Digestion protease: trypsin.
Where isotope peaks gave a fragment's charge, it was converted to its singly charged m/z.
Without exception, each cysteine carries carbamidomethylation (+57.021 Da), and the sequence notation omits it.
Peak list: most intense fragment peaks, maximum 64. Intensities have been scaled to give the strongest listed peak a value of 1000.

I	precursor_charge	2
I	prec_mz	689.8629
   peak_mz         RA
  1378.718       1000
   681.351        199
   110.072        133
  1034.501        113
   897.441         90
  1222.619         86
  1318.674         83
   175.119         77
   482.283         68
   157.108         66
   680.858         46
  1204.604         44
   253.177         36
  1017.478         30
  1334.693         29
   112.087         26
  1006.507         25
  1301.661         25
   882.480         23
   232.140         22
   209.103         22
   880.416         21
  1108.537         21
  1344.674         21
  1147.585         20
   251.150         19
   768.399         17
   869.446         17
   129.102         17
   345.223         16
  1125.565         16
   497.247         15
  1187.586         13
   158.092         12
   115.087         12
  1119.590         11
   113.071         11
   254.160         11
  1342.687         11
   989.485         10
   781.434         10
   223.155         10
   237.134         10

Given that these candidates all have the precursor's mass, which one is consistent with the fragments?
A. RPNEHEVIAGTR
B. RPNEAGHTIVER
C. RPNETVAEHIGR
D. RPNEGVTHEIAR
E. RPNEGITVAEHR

Candidate C: RPNETVAEHIGR. Ion matches (b and y): 7 for A, 7 for B, 15 for C, 7 for D and 8 for E.

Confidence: 99%
Fragment ions: 1378.718: parent | 681.351: parent-NH3++ | 110.072: immonium H | 1034.501: b9 | 897.441: b8 | 1222.619: y11 | 175.119: y1 | 482.283: y4 | 157.108: y1-H2O | 680.858: parent-H2O++ | 1204.604: b11 | 1017.478: b9-NH3 | 112.087: immonium R-NH3 | 1006.507: a9 | 882.480: y8 | 232.140: y2 | 880.416: b8-NH3 | 1108.537: y10-NH3 | 1147.585: b10 | 251.150: internal HI | 768.399: b7 | 869.446: a8 | 345.223: y3 | 1125.565: y10 | 497.247: b4 | 1187.586: b11-NH3 | 158.092: y1-NH3 | 1119.590: a10 | 254.160: b2 | 781.434: y7 | 223.155: internal HI-CO | 237.134: b2-NH3